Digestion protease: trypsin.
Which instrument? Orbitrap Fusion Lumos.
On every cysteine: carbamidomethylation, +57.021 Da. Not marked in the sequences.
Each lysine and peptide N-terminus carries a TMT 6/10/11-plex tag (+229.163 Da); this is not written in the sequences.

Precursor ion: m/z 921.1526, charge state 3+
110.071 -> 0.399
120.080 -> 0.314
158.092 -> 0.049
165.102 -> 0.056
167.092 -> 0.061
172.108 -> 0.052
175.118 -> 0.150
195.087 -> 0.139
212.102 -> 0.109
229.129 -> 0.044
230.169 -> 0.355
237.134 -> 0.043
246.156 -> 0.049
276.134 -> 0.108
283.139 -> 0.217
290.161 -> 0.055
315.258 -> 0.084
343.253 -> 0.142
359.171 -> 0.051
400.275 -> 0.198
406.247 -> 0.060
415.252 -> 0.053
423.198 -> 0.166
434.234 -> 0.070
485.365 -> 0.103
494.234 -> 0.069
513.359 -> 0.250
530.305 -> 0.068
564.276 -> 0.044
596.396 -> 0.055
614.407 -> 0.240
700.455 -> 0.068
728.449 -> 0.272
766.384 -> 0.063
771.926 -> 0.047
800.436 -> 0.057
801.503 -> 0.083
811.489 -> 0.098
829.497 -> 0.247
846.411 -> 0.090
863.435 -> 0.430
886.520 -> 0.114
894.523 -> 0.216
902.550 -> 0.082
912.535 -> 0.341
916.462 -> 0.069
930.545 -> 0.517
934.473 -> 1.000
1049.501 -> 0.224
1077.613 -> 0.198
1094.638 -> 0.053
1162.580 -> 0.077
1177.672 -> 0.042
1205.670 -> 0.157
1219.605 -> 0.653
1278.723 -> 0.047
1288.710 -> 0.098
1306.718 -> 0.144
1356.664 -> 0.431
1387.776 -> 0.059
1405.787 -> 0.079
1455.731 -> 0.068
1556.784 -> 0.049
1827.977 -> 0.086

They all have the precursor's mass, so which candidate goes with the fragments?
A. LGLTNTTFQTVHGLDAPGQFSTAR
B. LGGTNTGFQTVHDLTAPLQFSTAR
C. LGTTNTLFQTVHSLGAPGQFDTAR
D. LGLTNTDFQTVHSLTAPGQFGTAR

The answer is LGLTNTTFQTVHGLDAPGQFSTAR, option A. Matched b and y ion counts: 27 for A, 5 for B, 15 for C and 8 for D.

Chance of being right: 0.99
Marked peaks: 110.071 -> imm H; 120.080 -> imm F; 158.092 -> y1-NH3; 165.102 -> y3-H2O²⁺; 167.092 -> int. HG-CO; 175.118 -> y1; 195.087 -> int. HG; 229.129 -> y2-NH3; 230.169 -> intact tag; 237.134 -> int. VH; 246.156 -> y2; 276.134 -> int. FQ; 283.139 -> int. PGQ; 315.258 -> a1; 343.253 -> b1; 400.275 -> b2; 423.198 -> int. HGLD; 434.234 -> y4; 485.365 -> a3; 513.359 -> b3; 564.276 -> y5-NH3; 596.396 -> b4-H2O; 614.407 -> b4; 700.455 -> a5; 728.449 -> b5; 766.384 -> y7; 771.926 -> b12²⁺; 800.436 -> b13²⁺; 801.503 -> a6; 811.489 -> b6-H2O; 829.497 -> b6; 846.411 -> y8-NH3; 863.435 -> y8; 902.550 -> a7; 912.535 -> b7-H2O; 916.462 -> y17²⁺; 930.545 -> b7; 934.473 -> y9; 1049.501 -> y10; 1077.613 -> b8; 1162.580 -> y11; 1177.672 -> a9; 1205.670 -> b9; 1219.605 -> y12; 1278.723 -> a10; 1288.710 -> b10-H2O; 1306.718 -> b10; 1356.664 -> y13; 1387.776 -> b11-H2O; 1405.787 -> b11; 1455.731 -> y14; 1556.784 -> y15; 1827.977 -> b15